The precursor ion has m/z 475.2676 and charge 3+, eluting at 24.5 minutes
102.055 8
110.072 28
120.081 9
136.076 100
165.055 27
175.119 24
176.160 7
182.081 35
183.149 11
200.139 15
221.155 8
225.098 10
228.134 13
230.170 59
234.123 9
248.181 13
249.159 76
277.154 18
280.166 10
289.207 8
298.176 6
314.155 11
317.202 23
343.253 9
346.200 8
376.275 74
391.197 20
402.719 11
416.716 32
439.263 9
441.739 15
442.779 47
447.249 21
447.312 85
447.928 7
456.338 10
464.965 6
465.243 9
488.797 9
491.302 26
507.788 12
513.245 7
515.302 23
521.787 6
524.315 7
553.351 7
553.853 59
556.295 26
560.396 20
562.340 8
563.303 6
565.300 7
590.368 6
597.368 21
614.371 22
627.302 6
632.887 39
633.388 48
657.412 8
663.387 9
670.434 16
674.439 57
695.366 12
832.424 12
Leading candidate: [TMT6plex]-VADVM[Oxidation]TADK[TMT6plex]
Probability: 90%
Calculated monoisotopic mass: 1422.7794 Da
Intensity explained: 16%
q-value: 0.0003
Source protein: Inosine-5'-monophosphate dehydrogenase (guaB, A0A6P1ZEJ9)
Protein positions: 148-156
Species: Oceanidesulfovibrio marinus
Neutral mass: 1422.781 Da
Order not shown by the fragments: V1-D3
Explained peaks:
102.055 8 ?
110.072 28 ?
120.081 9 ?
136.076 100 ?
165.055 27 ?
175.119 24 ?
176.160 7 ?
182.081 35 ?
183.149 11 ?
200.139 15 ?
221.155 8 ?
225.098 10 ?
228.134 13 ?
230.170 59 intact tag
234.123 9 ?
248.181 13 ?
249.159 76 ?
277.154 18 ?
280.166 10 ?
289.207 8 ?
298.176 6 ?
314.155 11 ?
317.202 23 ?
343.253 9 ?
346.200 8 ?
376.275 74 y1
391.197 20 ?
402.719 11 ?
416.716 32 ?
439.263 9 ?
441.739 15 ?
442.779 47 ?
447.249 21 ?
447.312 85 ?
447.928 7 ?
456.338 10 ?
464.965 6 ?
465.243 9 ?
488.797 9 ?
491.302 26 y2
507.788 12 ?
513.245 7 ?
515.302 23 b3
521.787 6 ?
524.315 7 ?
553.351 7 ?
553.853 59 ?
556.295 26 ?
560.396 20 ?
562.340 8 y3
563.303 6 ?
565.300 7 ?
590.368 6 ?
597.368 21 ?
614.371 22 b4
627.302 6 ?
632.887 39 ?
633.388 48 ?
657.412 8 ?
663.387 9 y4
670.434 16 ?
674.439 57 ?
695.366 12 ?
832.424 12 ?

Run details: The sample is from Oceanidesulfovibrio marinus. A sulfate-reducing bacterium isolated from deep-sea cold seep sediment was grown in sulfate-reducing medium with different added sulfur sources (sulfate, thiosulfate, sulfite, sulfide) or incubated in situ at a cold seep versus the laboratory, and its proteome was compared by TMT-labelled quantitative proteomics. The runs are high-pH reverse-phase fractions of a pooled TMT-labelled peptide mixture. Protease: trypsin. How were the spectra acquired? On Q Exactive Plus, using HCD.